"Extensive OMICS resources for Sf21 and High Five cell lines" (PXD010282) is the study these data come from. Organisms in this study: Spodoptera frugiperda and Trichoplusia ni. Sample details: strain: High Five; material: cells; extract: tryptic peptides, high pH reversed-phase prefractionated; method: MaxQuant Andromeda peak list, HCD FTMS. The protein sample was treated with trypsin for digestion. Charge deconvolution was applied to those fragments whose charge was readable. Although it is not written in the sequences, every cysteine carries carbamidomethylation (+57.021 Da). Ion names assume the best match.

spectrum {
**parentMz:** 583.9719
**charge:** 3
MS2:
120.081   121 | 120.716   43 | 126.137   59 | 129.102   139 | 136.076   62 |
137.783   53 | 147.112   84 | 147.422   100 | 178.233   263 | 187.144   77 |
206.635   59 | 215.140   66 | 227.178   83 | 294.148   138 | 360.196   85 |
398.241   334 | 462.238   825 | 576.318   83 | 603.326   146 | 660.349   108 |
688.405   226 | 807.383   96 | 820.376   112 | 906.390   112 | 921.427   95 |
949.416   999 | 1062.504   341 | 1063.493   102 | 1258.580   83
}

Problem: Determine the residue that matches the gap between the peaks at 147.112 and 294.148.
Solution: A difference of 147.036 is observed; it matches methionine (M) with oxidation, residue mass 147.035.

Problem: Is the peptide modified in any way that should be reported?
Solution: Yes, report oxidation on M14.

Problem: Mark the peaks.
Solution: 147.11: y1, 294.15: y2, 462.24: y4, 688.41: y6, 603.33: b5, 660.35: b6, 820.38: b7, 949.42: b8, 1062.50: b9, 129.10: y1-H2O, 398.24: y4-CH4SO, 921.43: a8, 120.08: imm F

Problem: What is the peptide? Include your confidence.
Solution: RFGLEGCEILIPAM[+15.9949]K
Match confidence: 99%